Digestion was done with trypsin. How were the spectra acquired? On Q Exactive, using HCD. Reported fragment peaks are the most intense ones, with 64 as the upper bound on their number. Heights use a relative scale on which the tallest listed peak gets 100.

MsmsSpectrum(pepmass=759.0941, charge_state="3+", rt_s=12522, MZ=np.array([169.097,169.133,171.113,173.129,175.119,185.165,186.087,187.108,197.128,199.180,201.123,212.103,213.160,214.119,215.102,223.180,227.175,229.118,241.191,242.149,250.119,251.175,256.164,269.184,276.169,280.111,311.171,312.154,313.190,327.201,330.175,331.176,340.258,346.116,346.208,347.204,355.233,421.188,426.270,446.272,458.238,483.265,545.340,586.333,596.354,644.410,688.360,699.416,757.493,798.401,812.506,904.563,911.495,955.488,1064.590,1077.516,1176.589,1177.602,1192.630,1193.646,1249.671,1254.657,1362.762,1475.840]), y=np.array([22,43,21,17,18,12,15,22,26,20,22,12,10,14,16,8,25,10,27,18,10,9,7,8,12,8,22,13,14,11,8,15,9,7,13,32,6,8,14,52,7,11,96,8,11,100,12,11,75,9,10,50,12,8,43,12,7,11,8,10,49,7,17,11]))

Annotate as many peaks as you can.
644.410 y6 | 545.340 y5 | 757.493 y7 | 446.272 y4 | 904.563 y8 | 1249.671 y11 | 1064.590 y9 | 169.133 internal PV-CO | 347.204 y3 | 197.128 internal PV | 227.175 internal LL | 311.171 internal PVN | 187.108 a2 | 171.113 internal LG | 199.180 internal LL-CO | 175.119 y1 | 1362.762 y12 | 215.102 b2 | 186.087 internal GQ | 214.119 internal VN | 312.154 b3 | 185.165 internal LV-CO | 276.169 y2 | 1475.840 y13 | 699.416 internal PVNFKL | 213.160 internal LV | 586.333 internal PVNFK | 421.188 internal C[Carbamidomethyl]FL | 330.175 y3-NH3 | 458.238 internal PVNF | 346.116 internal GQC[Carbamidomethyl]

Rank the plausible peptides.
VDPVNFKLLGQC[Carbamidomethyl]FLVVVATR (0.99)

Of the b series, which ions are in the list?
b2 and b3.

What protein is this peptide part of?
Putative hemoglobin alpha (B5G3P8), residues 94 to 113; number of other genes with the same peptide: 1.